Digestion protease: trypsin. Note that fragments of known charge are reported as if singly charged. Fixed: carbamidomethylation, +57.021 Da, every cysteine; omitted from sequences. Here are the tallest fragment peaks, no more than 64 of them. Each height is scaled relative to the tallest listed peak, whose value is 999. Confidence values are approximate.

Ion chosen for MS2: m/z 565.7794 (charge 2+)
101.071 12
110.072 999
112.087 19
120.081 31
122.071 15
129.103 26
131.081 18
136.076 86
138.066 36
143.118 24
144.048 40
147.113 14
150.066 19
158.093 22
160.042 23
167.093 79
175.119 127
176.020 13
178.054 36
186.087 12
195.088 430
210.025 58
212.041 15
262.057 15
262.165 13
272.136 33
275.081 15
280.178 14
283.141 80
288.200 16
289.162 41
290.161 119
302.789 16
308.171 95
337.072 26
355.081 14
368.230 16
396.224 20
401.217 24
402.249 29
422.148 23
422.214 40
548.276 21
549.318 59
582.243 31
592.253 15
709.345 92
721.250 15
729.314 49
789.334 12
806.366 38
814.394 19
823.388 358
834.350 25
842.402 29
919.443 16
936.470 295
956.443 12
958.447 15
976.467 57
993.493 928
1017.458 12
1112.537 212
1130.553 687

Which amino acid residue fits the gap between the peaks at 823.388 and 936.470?
Observed difference: 113.082. Matching residue: leucine or isoleucine (L/I). Residue mass: 113.084.

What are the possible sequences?
HGINCFINR
P(correct): 0.99

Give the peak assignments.
imm H 110.072, imm R-NH3 112.087, imm F 120.081, y1-NH3 158.093, a2 167.093, y1 175.119, b2 195.088, y2-NH3 272.136, internal NC 275.081, a3 280.178, y2 289.162, b3-H2O 290.161, b3 308.171, y3 402.249, internal NCF 422.148, b4 422.214, y4 549.318, b5 582.243, y5 709.345, b6 729.314, y6-NH3 806.366, y6 823.388, b7 842.402, y7-NH3 919.443, y7 936.470, b8 956.443, y8-NH3 976.467, y8 993.493, precursor 1130.553